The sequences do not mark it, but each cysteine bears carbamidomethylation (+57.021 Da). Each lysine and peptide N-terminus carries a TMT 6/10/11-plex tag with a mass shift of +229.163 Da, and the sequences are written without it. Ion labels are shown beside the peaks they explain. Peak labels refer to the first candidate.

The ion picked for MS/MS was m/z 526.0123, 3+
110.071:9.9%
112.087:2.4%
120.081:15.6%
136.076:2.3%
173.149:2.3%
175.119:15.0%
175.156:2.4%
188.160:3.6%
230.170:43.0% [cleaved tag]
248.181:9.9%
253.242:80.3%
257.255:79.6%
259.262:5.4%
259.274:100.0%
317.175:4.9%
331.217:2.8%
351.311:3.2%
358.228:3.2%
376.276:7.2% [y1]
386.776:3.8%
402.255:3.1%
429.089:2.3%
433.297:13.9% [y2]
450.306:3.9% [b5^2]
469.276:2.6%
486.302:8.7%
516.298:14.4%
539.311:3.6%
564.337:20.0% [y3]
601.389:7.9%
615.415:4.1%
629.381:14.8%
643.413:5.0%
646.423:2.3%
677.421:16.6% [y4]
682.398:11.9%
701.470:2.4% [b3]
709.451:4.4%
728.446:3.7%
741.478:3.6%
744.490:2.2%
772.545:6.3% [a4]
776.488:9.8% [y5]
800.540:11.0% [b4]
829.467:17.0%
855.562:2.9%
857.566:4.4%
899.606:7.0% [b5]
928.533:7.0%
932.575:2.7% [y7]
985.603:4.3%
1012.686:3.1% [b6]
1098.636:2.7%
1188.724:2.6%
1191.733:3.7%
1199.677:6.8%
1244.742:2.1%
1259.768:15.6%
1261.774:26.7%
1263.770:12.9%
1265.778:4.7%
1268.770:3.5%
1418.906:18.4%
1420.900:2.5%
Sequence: GKGVVLMGK, 0.90
Explained intensity: 20%
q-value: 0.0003
Observed mass: 1575.015 Da

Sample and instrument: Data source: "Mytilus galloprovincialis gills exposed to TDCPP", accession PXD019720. Species of origin: Mytilus galloprovincialis. The protease here was trypsin. The spectra were recorded on LTQ Orbitrap Elite.